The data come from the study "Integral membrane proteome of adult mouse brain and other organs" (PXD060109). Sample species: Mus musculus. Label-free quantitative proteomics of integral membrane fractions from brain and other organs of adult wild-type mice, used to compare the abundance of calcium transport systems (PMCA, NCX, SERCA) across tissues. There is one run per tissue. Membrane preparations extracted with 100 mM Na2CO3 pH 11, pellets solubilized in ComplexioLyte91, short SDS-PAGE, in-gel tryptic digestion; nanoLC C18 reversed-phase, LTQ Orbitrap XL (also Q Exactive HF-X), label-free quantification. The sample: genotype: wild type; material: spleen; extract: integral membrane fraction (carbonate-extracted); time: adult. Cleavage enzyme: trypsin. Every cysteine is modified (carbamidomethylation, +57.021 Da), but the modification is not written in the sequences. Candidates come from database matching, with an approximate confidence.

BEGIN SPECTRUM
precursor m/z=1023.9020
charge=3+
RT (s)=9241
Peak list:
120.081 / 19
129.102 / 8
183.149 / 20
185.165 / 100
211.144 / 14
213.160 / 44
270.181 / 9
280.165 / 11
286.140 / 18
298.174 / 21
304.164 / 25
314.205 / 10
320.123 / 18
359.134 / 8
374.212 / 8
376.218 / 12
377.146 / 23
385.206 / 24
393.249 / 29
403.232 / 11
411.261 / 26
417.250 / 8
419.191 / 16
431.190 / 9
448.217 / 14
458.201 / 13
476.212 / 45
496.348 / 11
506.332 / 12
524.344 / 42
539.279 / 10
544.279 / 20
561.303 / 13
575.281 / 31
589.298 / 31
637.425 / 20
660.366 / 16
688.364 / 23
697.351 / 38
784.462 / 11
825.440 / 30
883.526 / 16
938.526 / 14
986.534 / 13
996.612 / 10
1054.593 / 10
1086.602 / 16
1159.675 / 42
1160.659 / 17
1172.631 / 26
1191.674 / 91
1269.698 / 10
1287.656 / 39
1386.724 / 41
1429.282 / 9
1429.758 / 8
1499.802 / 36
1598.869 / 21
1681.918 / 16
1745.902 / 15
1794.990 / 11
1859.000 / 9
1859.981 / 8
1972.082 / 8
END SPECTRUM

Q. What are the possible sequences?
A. VIGDFGVPISILIM[Oxidation]VLVDSFIKGTYTQK - 99%

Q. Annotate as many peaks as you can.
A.
a2	185.165
y21(2+)	1191.674
b2	213.160
y21-CH4SO(2+)	1159.675
internal PISIL	524.344
y12	1386.724
y11	1287.656
y6	697.351
y13	1499.802
b6	589.298
y7	825.440
internal PISI	411.261
y10	1172.631
internal FGV	304.164
b4	385.206
internal GDFG	377.146
b7	688.364
internal PIS	298.174
y14	1598.869
internal PISILI	637.425
internal PI-CO	183.149
F immonium	120.081
internal GDF	320.123
internal IGD	286.140
a7	660.366
y15-CH4SO	1681.918
y19(2+)	1086.602
internal DFGV	419.191
y15	1745.902
internal PI	211.144
y8	938.526
a6	561.303
y17(2+)	986.534
y3	376.218
y16-CH4SO	1794.990
internal PIS-H2O	280.165
y4	539.279
y23(2+)	1269.698
internal ISI	314.205
y16	1859.000
b3	270.181
y26(2+)	1429.282
y1-H2O	129.102
y17	1972.082
internal LIM[Oxidation]	374.212

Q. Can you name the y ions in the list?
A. y3, y4, y6, y7, y8, y10, y11, y12, y13, y14, y15, y16, y17, y19, y21, y23 and y26.

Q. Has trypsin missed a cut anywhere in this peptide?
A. The count is 1, after K22.

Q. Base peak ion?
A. mz=185.165; ion=a2; description=the first 2 residues (VI), charge 1+, minus CO